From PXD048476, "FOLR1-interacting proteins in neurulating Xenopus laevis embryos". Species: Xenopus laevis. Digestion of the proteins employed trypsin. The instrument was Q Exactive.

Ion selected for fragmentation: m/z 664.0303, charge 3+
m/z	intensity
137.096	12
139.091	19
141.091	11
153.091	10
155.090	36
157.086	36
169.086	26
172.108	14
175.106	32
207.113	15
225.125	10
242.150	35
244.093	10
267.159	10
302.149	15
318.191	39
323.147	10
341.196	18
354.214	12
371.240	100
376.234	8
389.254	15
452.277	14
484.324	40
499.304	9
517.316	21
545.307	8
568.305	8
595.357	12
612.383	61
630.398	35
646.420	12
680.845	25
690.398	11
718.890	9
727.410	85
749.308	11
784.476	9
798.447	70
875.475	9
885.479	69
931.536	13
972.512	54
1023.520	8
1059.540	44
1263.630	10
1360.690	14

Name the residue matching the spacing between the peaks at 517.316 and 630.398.
Observed difference: 113.082. Matching residue: leucine or isoleucine (L/I). Residue mass: 113.084.

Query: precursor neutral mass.
M = (m/z − 1.00728) × 3 = 1989.069 Da.

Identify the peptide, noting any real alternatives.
{"IQKFLPGFSSSADQLPVR": "99%"}

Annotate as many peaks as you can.
225.125,b2-NH3
242.150,b2
244.093,int(DQ)
302.149,int(PGF)
354.214,y3-NH3
371.240,y3
389.254,int(KFL)
484.324,y4
499.304,b4-H2O
517.316,b4
595.357,y5-NH3
612.383,y5
630.398,b5
680.845,y13^2
727.410,y6
784.476,b7
798.447,y7
885.479,y8
931.536,b8
972.512,y9
1059.540,y10
1263.630,y12
1360.690,y13

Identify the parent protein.
Vitellogenin-A2 (P18709), residues 496 to 513; number of other genes with the same peptide: 1.

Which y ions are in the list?
y3, y4, y5, y6, y7, y8, y9, y10, y12 and y13.

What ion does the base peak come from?
The peak at m/z 371.240 is the ion y3, which here means the last 3 residues (PVR), charge 1+.